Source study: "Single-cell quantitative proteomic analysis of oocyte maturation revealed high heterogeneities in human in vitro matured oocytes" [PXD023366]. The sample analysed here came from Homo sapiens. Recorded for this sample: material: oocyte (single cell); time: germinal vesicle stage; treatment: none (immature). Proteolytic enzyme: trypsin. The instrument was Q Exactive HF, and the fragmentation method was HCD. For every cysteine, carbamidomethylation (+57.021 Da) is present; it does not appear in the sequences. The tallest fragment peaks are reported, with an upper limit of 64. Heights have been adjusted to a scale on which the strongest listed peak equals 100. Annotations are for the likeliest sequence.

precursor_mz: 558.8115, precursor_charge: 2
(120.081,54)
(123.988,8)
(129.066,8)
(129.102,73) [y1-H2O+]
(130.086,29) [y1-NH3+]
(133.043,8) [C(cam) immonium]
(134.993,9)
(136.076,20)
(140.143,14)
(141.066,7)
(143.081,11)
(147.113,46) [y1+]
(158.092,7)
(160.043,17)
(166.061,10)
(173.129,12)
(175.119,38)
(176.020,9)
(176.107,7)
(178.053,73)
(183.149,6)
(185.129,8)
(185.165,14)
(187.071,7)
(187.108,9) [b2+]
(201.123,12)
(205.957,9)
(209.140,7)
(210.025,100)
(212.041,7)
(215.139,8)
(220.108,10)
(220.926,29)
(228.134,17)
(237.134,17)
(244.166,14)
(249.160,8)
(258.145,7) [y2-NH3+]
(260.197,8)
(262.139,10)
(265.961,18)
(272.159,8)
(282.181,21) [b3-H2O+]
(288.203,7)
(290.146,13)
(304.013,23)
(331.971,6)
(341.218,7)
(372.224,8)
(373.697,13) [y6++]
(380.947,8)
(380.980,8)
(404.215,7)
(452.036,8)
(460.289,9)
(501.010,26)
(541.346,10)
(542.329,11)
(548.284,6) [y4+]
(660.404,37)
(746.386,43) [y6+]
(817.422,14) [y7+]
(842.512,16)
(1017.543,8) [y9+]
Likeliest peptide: VSLAPTCLQK (0.99)
Precursor error: +6.8 ppm; Bonds covered: 6 of 9; Protein match: Astacin-like metalloendopeptidase (ASTL, Q6HA08); Position in protein: 166-175; Measured neutral mass: 1115.608 Da; Order not fixed by the main ion series: P5-T6, C7-Q9